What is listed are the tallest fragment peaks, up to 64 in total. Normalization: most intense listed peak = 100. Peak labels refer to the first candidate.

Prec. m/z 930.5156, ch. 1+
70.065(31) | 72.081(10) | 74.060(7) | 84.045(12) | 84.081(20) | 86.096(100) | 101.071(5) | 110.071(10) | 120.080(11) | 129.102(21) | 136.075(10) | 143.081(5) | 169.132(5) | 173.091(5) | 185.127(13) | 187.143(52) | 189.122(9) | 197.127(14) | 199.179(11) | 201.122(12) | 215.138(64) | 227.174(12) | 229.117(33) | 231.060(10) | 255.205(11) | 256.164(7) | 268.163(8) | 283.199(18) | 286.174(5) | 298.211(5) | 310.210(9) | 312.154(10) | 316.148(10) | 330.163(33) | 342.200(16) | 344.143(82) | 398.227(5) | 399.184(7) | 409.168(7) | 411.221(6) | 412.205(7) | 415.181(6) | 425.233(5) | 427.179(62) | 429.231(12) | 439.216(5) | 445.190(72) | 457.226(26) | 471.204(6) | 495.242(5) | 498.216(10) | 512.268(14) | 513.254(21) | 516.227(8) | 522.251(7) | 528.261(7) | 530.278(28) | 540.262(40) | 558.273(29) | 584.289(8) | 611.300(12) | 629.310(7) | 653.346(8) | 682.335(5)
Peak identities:
m/z 189.12: y2+
m/z 215.14: b2+
m/z 330.16: b3+
m/z 445.19: b4+
m/z 558.27: b5+
m/z 427.18: b4-H2O+
m/z 540.26: b5-H2O+
m/z 653.35: b6-H2O+
m/z 74.06: a1+
m/z 187.14: a2+
m/z 530.28: a5+
m/z 143.08: int(AA)
m/z 185.13: int(IA)
m/z 199.18: int(LI-CO)
m/z 201.12: int(LD-CO)
m/z 227.17: int(LI)
m/z 229.12: int(LD)
m/z 231.06: int(DD)
m/z 256.16: int(IAA)
m/z 298.21: int(LIA)
m/z 342.20: int(DLI)
m/z 344.14: int(LDD)
m/z 457.23: int(LDDL)
m/z 72.08: Imm-V
m/z 86.10: Imm-L/I
Call: TLDDLIAAV [moderate, 80%]; or LDTDILLGA [very weak, 20%]
More than one sequence is compatible with the scan.

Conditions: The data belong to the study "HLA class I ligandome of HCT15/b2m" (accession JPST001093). Sample organism: Homo sapiens. No digest: the peptides were measured without adding a protease. Mass spectrometer: Q Exactive.